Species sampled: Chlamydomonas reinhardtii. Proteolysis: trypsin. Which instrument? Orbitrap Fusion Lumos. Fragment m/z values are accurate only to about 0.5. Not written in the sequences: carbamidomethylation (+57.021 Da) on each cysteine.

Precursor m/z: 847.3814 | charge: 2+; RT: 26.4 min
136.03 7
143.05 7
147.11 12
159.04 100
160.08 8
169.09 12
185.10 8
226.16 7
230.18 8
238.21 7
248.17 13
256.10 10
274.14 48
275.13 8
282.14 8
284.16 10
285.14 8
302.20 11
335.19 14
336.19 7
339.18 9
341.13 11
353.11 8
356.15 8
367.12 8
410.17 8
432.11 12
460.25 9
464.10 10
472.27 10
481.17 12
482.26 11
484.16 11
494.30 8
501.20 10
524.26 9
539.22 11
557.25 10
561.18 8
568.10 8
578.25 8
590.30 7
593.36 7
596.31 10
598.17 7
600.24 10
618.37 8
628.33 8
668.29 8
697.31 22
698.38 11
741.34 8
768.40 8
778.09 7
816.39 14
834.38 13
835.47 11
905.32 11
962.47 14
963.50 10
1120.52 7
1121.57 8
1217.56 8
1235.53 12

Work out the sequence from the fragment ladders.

The 2+ precursor at m/z 847.3814 corresponds to a neutral mass of 1692.748 Da.

y ions in order from the C-terminus, measured from water plus a proton (19.018):
y1 147.11: +128.09 = K/Q
y2 248.17: +101.06 = T
y3 335.19: +87.02 = S
y4 482.26: +147.07 = F
y5 596.31: +114.05 = N
y6 697.31: +101.00 = T
y7 834.38: +137.07 = H
y8 905.32: +70.94 = A
y9 962.47: +57.15 = G
y11 1120.52: +158.05 = a gap that could be A + S, or G + T
Beyond the last y ion, up to the whole peptide (MH+): 573.24 = a gap that this step does not resolve

b-ion ladder, read starting at the N-terminus, from a single proton (1.007):
b? 274.14: +273.13 = a gap that could be C(+57.02) + L/I, or S + W
b? 460.25: +186.11 = W

Across the two ladders, b 460.25 to the complement of y 1120.52: 113.99 = N

From these steps alone: <273.13>WN<158.05>GAHTNFST(K/Q).

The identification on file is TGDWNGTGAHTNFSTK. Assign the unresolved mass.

TGD accounts for the 273.13 gap (calc. 273.096).
GT accounts for the 158.05 gap (calc. 158.069).
Total: 1692.749 Da calculated, 1692.748 Da from the precursor.

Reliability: almost certain, 99%
Peak identities: 274.14 = b3+, 697.31 = y6+, 962.47 = y9+, 816.39 = y7-H2O+, 335.19 = y3+, 248.17 = y2+, 834.38 = y7+, 147.11 = y1+, 432.11 = a4+, 482.26 = y4+, 905.32 = y8+, 698.38 = y6+ isotope, 256.10 = b3-H2O+, 963.50 = y9+ isotope, 557.25 = b5-NH3+, 596.31 = y5+, 460.25 = b4+, 768.40 = y14++, 230.18 = y2-H2O+, 578.25 = y5-H2O+, 1217.56 = y12-NH3+, 1120.52 = y11+